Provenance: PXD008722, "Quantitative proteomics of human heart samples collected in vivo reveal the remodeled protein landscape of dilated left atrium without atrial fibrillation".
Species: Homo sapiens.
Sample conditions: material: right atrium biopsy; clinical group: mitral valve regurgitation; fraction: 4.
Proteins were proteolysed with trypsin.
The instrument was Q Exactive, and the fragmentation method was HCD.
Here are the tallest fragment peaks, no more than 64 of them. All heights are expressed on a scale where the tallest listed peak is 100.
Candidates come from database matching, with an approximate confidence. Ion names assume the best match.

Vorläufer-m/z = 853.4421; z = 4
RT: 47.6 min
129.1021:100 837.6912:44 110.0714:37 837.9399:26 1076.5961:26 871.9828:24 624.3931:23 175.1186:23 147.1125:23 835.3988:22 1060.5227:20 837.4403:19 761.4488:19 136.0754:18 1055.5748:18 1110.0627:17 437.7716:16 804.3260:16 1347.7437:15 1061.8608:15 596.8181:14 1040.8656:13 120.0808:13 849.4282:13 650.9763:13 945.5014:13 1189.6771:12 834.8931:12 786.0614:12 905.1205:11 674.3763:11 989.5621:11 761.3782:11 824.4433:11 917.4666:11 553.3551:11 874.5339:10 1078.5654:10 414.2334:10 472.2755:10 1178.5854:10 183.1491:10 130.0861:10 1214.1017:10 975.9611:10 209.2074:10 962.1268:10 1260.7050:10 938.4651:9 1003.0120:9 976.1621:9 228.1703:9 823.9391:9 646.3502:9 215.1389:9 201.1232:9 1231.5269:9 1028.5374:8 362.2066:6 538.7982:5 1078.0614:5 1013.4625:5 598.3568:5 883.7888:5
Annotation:
175.1186 y1 +R
553.3551 y4 +HKL
624.3931 y5 +A
761.4488 y6 +H
874.5339 y7 +L
437.7716 y7 2+
989.5621 y8 +D
1076.5961 y9 +S
538.7982 y9 2+
1189.6771 y10 +L
1260.7050 y11 +A
1347.7437 y12 +S
674.3763 y12 2+
871.9828 y16 2+
945.5014 y17 2+ +M[Oxidation]
1003.0120 y18 2+ +D
1060.5227 y19 2+ +D
1110.0627 y20 2+ +V
1178.5854 y21 2+ +H
786.0614 y21 3+
1214.1017 y22 2+ +A
938.4651 y26 3+
976.1621 y27 3+ +L
1061.8608 y30 3+ +ADA
228.1703 b2 +KV
414.2334 b4 +AD
598.3568 b6 +AL
1055.5748 b11
596.8181 b12 2+ +H
646.3502 b13 2+ +V
761.3782 b15 2+ +DD
834.8931 b16 2+ +M[Oxidation]
975.9611 b19 2+ +PNA
650.9763 b19 3+
1078.0614 y20-CH4SO 2+
837.4403 parent-CH4SO 4+
201.1232 internal-LS
215.1389 internal-LT
110.0714 immonium H
835.3988 b16 2+ M+1
837.6912 parent-CH4SO 4+ M+1
837.9399 parent-CH4SO 4+ M+2
1078.5654 y20-CH4SO 2+ M+1
Proposed peptide: KVADALTN[Deamidated]AVAHVDDM[Oxidation]PNALSALSDLHAHKLR [95%]
Modified residues: deamidation on N8 and oxidation on M16 | Chemical formula: C146H240N44O48S | Error: -0.6 ppm | Intensity explained: 66% | Taxon: Homo sapiens